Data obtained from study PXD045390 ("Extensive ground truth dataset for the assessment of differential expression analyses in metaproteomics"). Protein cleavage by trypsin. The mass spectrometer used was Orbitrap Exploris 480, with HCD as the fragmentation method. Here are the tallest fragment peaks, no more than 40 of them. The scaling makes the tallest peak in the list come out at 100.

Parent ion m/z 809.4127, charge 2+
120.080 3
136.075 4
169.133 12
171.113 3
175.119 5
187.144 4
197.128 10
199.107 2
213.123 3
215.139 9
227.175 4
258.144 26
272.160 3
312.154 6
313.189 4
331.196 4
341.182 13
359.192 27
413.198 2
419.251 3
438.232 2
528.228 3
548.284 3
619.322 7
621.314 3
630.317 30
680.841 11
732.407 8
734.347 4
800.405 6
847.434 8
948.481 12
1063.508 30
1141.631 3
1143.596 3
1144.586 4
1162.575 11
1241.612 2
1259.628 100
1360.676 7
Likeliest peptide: SGLTPVDTDLAEMLR
Confidence in the match: 0.99
Alternative assignments: -
Modifications: none
Formula: C68H116N18O25S
Calculated monoisotopic mass: 1616.8080 Da
Precursor error: +1.8 ppm
Neutral mass: 1616.811 Da
Order not shown by the fragments: S1-L3, E12-L14
Labelled peaks: 169.133 (int. PV-28) | 171.113 (int. GL) | 175.119 (y1) | 187.144 (int. LT-28) | 197.128 (int. PV) | 199.107 (int. TP) | 215.139 (int. LT) | 258.144 (b3) | 272.160 (int. GLT) | 312.154 (int. PVD) | 331.196 (a4) | 341.182 (b4-18) | 359.192 (b4) | 438.232 (b5-18) | 528.228 (int. PVDTD) | 548.284 (y4) | 619.322 (y5) | 621.314 (y11-18^2+) | 630.317 (y11^2+) | 680.841 (y12^2+) | 732.407 (y6) | 800.405 (prec-18^2+) | 847.434 (y7) | 948.481 (y8) | 1063.508 (y9) | 1162.575 (y10) | 1241.612 (y11-18) | 1259.628 (y11) | 1360.676 (y12)